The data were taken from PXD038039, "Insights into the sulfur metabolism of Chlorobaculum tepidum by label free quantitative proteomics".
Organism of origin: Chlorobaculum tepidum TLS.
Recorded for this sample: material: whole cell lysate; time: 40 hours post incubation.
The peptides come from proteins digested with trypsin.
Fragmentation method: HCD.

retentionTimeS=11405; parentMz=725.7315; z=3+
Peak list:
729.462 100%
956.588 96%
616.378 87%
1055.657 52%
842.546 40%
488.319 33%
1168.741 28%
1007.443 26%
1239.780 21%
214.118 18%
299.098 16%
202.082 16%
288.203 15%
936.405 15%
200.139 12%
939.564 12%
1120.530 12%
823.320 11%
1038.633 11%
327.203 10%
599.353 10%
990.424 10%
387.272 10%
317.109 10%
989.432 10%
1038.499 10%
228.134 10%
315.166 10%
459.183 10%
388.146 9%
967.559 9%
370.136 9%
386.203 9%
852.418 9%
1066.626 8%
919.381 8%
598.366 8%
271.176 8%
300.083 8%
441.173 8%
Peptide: GGSDAAYSNIAIVNLIQTVIR
Confidence: near certain, 99%
Alternative assignments: -
Mods: none
Mass error: +1.4 ppm
Intensity explained: 95%
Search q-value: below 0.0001
Protein match: Gamma-glutamyl phosphate reductase (proA, Q8KCE9)
Taxon: Chlorobaculum tepidum
Measured neutral mass: 2174.173 Da
Peak identities:
y6+: 729.462
y8+: 956.588
y5+: 616.378
y9+: 1055.657
y7+: 842.546
y4+: 488.319
y10+: 1168.741
b11+: 1007.443
y11+: 1239.780
internal-VN: 214.118
b4-H2O+: 299.098
b3+: 202.082
y2+: 288.203
b10+: 936.405
internal-NI-CO: 200.139
y8-NH3+: 939.564
b12+: 1120.530
b9+: 823.320
y9-NH3+: 1038.633
internal-IVN: 327.203
y5-NH3+: 599.353
b11-NH3+: 990.424
y3+: 387.272
b4+: 317.109
b11-H2O+: 989.432
internal-NI: 228.134
internal-SNI: 315.166
b6+: 459.183
b5+: 388.146
b5-H2O+: 370.136
internal-SNIA: 386.203
b10-NH3+: 919.381
y5-H2O+: 598.366
y2-NH3+: 271.176
b6-H2O+: 441.173